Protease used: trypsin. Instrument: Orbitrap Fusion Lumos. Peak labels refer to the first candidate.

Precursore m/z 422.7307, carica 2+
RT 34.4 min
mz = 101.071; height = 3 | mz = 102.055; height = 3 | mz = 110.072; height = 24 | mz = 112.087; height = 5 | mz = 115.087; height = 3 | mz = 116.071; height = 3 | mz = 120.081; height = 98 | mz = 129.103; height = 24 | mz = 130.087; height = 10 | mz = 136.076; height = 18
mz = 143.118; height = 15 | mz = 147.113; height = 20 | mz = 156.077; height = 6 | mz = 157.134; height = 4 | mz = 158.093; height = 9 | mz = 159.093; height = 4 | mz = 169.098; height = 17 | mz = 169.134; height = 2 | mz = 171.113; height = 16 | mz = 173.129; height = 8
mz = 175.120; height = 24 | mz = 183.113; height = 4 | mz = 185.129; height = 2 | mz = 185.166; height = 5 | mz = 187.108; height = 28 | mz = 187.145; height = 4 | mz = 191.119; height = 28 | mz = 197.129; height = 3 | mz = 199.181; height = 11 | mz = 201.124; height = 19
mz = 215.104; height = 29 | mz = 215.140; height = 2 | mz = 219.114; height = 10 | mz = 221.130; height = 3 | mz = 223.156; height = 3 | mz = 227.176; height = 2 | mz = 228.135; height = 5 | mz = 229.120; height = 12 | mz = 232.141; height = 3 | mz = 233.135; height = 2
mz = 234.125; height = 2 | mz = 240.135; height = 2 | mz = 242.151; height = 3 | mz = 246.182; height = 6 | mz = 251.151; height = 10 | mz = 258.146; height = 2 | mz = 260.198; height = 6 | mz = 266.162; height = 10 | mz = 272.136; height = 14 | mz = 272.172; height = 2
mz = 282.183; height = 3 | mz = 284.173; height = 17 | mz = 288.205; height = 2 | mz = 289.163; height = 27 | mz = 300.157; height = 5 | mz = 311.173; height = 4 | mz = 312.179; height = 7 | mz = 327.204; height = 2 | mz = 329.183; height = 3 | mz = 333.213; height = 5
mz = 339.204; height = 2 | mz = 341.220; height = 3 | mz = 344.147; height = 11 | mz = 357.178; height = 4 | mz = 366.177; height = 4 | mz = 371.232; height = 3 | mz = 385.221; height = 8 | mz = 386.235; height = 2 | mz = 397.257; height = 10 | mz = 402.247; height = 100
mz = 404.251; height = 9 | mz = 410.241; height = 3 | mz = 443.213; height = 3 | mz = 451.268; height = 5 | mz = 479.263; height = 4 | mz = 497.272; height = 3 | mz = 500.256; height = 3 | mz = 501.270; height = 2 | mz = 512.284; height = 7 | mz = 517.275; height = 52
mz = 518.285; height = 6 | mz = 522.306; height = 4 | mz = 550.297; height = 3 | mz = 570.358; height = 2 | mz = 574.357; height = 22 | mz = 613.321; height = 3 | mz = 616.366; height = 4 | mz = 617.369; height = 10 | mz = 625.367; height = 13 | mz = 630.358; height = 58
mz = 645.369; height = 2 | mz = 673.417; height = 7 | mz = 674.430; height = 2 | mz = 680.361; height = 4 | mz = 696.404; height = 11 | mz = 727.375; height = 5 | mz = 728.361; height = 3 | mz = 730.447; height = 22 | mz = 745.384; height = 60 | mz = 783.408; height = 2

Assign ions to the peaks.
Imm-R-NH3 112.087, y1-NH3 158.093, y1 175.120, a2 187.108, b2 215.104, internal IGG 228.135, y2 232.141, y3-NH3 272.136, y3 289.163, internal DLD 344.147, y4-NH3 385.221, y4 402.247, b4 443.213, y5 517.275, b6 613.321, y6 630.358, y7-H2O 727.375, y7-NH3 728.361, y7 745.384

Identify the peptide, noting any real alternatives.
VDLDIGGR
Assignment confidence: 99%
Other contenders: -

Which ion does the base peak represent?
The ion observed at m/z 402.247 is y4. It represents the last 4 residues (IGGR), charge 1+.